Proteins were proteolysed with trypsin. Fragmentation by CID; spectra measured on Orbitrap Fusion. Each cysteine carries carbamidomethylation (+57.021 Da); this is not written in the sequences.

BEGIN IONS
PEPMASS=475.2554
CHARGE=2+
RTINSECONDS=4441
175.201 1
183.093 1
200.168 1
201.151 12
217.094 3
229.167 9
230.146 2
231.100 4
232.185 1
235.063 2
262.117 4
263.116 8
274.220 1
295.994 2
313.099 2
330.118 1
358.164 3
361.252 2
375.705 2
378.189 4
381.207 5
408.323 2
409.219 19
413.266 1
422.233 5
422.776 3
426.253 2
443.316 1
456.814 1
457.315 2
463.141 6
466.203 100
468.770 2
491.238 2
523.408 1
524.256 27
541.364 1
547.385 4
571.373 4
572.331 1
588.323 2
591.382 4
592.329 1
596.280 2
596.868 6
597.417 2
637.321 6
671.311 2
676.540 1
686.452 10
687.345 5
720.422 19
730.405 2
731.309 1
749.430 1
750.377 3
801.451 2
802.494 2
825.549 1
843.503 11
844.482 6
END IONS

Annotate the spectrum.
409.219 y3+ +FSR | 524.256 y4+ +D | 637.321 y5+ +L | 375.705 y6++ +L

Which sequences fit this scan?
QALLDFSR
Estimated probability: 0.99

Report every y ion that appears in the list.
y3, y4, y5 and y6.

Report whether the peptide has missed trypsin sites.
No site was missed.